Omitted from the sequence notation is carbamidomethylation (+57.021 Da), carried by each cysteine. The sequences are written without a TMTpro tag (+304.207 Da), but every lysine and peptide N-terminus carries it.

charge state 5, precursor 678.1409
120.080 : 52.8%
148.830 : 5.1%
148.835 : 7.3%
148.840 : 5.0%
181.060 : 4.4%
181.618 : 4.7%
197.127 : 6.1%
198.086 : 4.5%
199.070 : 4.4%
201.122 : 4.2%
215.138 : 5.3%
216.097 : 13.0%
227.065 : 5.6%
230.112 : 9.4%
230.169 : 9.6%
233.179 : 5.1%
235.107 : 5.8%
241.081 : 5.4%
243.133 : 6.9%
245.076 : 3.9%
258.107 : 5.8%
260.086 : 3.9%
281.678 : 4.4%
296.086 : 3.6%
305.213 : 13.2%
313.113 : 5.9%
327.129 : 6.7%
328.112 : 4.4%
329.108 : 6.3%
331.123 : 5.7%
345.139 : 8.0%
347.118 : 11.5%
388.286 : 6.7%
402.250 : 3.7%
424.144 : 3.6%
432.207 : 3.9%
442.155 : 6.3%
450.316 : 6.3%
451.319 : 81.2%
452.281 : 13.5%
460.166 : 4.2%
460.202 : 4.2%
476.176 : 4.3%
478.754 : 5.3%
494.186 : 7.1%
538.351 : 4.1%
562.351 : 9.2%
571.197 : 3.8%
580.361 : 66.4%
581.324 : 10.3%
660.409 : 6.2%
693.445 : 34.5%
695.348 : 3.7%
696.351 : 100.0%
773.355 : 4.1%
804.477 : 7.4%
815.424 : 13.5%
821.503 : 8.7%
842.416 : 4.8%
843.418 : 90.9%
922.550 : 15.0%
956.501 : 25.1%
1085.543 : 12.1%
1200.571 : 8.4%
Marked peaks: 451.319 [y1], 580.361 [y2], 693.445 [y3], 821.503 [y4], 922.550 [y5], 452.281 [b1], 581.324 [b2], 696.351 [b3], 843.418 [b4], 956.501 [b5], 1085.543 [b6], 1200.571 [b7], 562.351 [y2-H2O], 281.678 [y2-H2O 2+], 804.477 [y4-NH3], 402.250 [y4-H2O 2+], 815.424 [a4], 197.127 [IT-H2O internal], 198.086 [SQ-H2O internal], 215.138 [IT internal], 216.097 [SQ internal], 227.065 [ED-H2O internal], 230.112 [TQ internal], 235.107 [FS internal], 243.133 [LE internal], 245.076 [ED internal], 258.107 [QE internal], 260.086 [GSD internal], 313.113 [DSQ-H2O internal], 327.129 [SQE-H2O internal], 331.123 [DSQ internal], 345.139 [SQE internal], 347.118 [SGSD internal], 460.166 [EDSQ internal], 120.080 [Imm-F], 305.213 [intact tag]
Candidate: FEDFLEDSQESQVFSGSDITQLEK
Confidence in the match: confident
Alternatives: none in contention
Modified residues: only the fixed ones; Error: -0.5 ppm; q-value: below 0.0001; Protein: Dystonin (DST, Q03001); Position in protein: 1016-1039; Taxon: Homo sapiens; Residues the ladder does not order: S8-I19

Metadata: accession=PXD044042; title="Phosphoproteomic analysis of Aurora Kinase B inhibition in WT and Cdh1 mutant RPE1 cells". The material is from Homo sapiens. The sample: strain: RPE1; material: cells; tmt mix: wild type and Cdh1 mutant, barasertib and untreated. Digestion of the proteins employed trypsin. Fragmentation by HCD; spectra measured on Orbitrap Eclipse.